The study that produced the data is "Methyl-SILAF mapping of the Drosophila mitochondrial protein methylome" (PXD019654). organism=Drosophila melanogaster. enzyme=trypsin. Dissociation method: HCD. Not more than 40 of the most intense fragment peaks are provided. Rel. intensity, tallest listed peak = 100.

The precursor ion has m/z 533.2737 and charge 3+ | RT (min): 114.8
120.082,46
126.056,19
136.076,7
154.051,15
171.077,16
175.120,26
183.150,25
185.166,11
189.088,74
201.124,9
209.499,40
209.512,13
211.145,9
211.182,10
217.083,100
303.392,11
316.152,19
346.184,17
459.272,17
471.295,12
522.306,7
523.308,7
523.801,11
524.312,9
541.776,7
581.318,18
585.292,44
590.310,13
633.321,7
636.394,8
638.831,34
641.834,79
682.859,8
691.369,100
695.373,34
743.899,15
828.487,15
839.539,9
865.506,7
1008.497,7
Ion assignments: -
Suggested sequence: no peptide assigned
Precursor neutral mass: 1596.799 Da